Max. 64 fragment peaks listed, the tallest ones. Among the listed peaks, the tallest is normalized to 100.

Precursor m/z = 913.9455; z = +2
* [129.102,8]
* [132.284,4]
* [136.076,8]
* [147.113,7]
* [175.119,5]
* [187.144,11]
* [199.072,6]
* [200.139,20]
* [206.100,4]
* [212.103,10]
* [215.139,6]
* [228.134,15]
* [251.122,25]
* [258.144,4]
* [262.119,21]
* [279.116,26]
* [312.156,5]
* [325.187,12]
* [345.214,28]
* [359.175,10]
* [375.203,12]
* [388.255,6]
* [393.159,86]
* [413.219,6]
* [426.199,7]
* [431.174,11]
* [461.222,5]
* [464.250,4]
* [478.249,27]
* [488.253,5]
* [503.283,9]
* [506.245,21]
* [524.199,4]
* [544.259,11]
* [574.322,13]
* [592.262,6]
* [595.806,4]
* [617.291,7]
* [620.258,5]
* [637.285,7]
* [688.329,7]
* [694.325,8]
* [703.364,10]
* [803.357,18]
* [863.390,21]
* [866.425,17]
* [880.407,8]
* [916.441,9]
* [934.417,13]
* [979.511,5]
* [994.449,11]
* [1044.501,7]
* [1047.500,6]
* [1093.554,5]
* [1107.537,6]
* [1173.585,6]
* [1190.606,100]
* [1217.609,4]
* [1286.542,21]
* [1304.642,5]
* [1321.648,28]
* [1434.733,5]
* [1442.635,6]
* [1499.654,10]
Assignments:
ion	m/z
y1	147.113
y3	388.255
y4	503.283
y5	574.322
y6	703.364
y7	866.425
y8	979.511
y9	1093.554
y10	1190.606
y10++	595.806
y11	1321.648
y12	1434.733
b2	279.116
b3	393.159
b4	506.245
b5	637.285
y1-H2O	129.102
y2-NH3	258.144
y10-NH3	1173.585
b5-NH3	620.258
a2	251.122
a4	478.249
NI-CO internal	200.139
PN internal	212.103
NI internal	228.134
FN internal	262.119
PNI internal	325.187
NIM internal	359.175
FNI internal	375.203
PNIY internal	488.253
PNIYE internal	617.291
PNIYEA internal	688.329
imm(Y)	136.076
Possible peptides:
1. MFNIMPNIYEADLQK (confidence 0.99)
Elemental formula: C82H127N19O24S2
Precursor mass error: +1.2 ppm
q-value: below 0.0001
Neutral mass: 1825.876 Da

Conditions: This sample is of Maribacter sp. MAR_2009_72 origin. Sample details: strain: MAR_2009_72 (DSM 29384); material: cells; medium: HaHa_100V with 0.3 g/L casamino acids; treatment: galactose; dose: 2 g/L; time: harvest at OD600 0.25. Peptides were produced with trypsin as the protease. Peptides were fragmented with HCD and the spectra were recorded on Q Exactive HF.